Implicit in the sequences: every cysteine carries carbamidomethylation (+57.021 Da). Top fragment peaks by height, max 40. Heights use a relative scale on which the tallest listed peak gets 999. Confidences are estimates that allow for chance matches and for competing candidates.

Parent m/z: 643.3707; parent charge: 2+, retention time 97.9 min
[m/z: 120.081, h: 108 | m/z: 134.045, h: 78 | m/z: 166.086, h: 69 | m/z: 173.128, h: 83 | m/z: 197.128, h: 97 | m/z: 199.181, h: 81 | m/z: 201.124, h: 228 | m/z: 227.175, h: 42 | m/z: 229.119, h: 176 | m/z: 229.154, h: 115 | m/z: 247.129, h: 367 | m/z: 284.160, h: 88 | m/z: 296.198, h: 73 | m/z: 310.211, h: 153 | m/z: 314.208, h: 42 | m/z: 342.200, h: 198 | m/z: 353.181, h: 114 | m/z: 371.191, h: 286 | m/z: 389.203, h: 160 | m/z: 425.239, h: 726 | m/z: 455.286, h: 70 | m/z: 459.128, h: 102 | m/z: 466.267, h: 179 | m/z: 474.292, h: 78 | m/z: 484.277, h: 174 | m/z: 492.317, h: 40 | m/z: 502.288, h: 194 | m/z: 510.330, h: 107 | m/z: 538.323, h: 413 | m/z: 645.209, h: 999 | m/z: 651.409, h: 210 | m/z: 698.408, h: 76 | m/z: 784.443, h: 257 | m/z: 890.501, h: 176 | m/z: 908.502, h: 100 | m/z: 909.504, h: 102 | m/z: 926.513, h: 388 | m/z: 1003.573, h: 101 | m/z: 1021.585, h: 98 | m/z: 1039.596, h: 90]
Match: ISTSLPVLDLID
Estimated confidence: 99%
Calculated mass: 1284.7177 Da
Bond coverage: 7 of 11
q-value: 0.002
Cleavage: one end was not made by the enzyme
Ion assignments: 425.24 internal PVLD, 538.32 internal PVLDL, 926.51 b9, 247.13 y2, 371.19 b4-18, 784.44 y7, 201.12 b2, 651.41 internal PVLDLI, 342.20 y3-18, 502.29 b5, 229.12 y2-18, 484.28 b5-18, 389.20 b4, 310.21 internal LPV, 909.50 b9-18 isotope, 908.50 b9-18, 1021.59 b10-18, 197.13 internal PV, 1039.60 b10, 284.16 b3-18, 173.13 a2, 199.18 internal LI-28, 474.29 a5, 134.05 y1, 698.41 b7, 455.29 internal LDLI, 227.18 internal LI

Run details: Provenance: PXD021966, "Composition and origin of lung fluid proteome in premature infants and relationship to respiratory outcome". The sample under study is from Homo sapiens. Sample conditions: material: tracheal aspirate; clinical group: intubated premature infant with lung injury. Protein digestion was performed with trypsin. Instrument: Q Exactive (fragmentation by HCD).